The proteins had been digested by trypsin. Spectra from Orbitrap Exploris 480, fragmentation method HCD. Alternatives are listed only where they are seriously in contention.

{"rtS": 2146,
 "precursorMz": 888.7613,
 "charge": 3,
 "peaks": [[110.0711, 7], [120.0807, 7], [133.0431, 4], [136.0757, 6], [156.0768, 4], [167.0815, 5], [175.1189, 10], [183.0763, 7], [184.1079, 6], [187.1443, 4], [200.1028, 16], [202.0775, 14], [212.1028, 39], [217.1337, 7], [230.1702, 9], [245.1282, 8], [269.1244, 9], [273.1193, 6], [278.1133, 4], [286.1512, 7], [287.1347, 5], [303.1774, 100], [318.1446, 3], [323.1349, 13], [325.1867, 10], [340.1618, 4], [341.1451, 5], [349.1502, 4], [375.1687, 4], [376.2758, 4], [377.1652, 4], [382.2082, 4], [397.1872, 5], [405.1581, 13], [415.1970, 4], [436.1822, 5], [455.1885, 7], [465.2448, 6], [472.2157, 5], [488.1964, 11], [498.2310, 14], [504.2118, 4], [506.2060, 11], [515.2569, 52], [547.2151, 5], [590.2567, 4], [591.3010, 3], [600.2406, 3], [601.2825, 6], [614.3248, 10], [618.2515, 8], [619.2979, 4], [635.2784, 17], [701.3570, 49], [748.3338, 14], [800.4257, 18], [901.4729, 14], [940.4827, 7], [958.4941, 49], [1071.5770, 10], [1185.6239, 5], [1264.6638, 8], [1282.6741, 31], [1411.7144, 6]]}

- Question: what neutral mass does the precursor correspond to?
  It is 2663.262 Da, since (m/z − 1.00728) × 3 gives that value.

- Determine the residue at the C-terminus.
  Arginine (R).

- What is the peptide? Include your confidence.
  AQSANYPFC[Carbamidomethyl]TIEPNLGTVSVPDQR
Conf.: 99%

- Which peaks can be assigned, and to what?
    303.1774 y2
  515.2569 y4
  958.4941 y9
  701.3570 y6
  212.1028 internal PN
  1282.6741 y12
  800.4257 y7
  635.2784 b6
  200.1028 b2
  901.4729 y8
  748.3338 internal PFC[Carbamidomethyl]TIE
  498.2310 y4-NH3
  405.1581 internal PFC[Carbamidomethyl]
  506.2060 internal PFC[Carbamidomethyl]T
  614.3248 y5
  1071.5770 y10
  175.1189 y1
  325.1867 internal PNL
  269.1244 b3-H2O
  245.1282 internal PF
  618.2515 b6-NH3
  1264.6638 y12-H2O
  286.1512 y2-NH3
  183.0763 b2-NH3
  120.0807 F immonium
  217.1337 internal PF-CO
  940.4827 y9-H2O
  455.1885 b5-NH3
  184.1079 internal PN-CO
  136.0757 Y immonium
  273.1193 internal SAN
  1411.7144 y13
  287.1347 b3
  1185.6239 y11
  436.1822 internal SANY
  472.2157 b5
  341.1451 b4-NH3
  382.2082 internal PNLG
  340.1618 b4-H2O
  349.1502 internal ANY
  278.1133 internal NY
  375.1687 internal NYP
  504.2118 internal C[Carbamidomethyl]TIE
  133.0431 C(cam) immonium

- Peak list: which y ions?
  y1, y2, y4, y5, y6, y7, y8, y9, y10, y11, y12 and y13.

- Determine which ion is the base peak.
  At m/z 303.1774: y2, corresponding to the last 2 residues (QR), charge 1+.

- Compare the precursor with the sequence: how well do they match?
  The calculated m/z equals 888.7623; accordingly, the error equals -1.1 ppm.

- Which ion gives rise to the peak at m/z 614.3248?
  The annotation at m/z 614.3248 is y5, which stands for the last 5 residues (VPDQR), charge 1+.